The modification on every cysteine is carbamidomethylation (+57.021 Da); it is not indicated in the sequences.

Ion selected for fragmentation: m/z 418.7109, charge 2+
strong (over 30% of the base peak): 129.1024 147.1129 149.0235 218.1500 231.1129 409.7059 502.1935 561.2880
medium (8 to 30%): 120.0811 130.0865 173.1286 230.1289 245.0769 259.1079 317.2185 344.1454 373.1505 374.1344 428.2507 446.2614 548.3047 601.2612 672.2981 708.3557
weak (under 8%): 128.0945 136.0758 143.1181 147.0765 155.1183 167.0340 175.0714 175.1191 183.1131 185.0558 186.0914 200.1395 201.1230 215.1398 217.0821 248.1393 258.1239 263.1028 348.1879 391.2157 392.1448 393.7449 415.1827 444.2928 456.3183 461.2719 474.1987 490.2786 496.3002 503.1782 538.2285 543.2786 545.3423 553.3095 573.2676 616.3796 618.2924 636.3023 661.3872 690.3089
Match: QFDEVAK
Match confidence: 0.99
Modifications: none; Calculated monoisotopic mass: 835.4076 Da; Explained intensity: 64%; Bonds covered: 6 of 6; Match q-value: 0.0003; Order not fixed by the main ion series: none
Annotated peaks: 120.08 = imm(F); 129.10 = y1-H2O; 130.09 = y1-NH3; 147.11 = y1; 200.14 = y2-H2O; 201.12 = y2-NH3; 217.08 = internal DE-CO; 218.15 = y2; 245.08 = internal DE; 248.14 = a2; 258.12 = b2-H2O; 259.11 = b2-NH3; 263.10 = internal FD; 317.22 = y3; 344.15 = internal DEV; 373.15 = b3-H2O; 374.13 = b3-NH3; 392.14 = internal FDE; 409.71 = parent-H2O++; 415.18 = internal DEVA; 428.25 = y4-H2O; 446.26 = y4; 502.19 = b4-H2O; 503.18 = b4-NH3; 543.28 = y5-H2O; 561.29 = y5; 601.26 = b5-H2O; 672.30 = b6-H2O; 690.31 = b6; 708.36 = y6

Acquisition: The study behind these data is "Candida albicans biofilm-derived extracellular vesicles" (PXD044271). Biological source: Candida albicans. Experimental condition: strain: SC5314; material: biofilm-derived extracellular vesicles; medium: RPMI 1640 with HEPES; time: 48 h biofilm growth. The protease used was trypsin. Instrument = Q Exactive HF.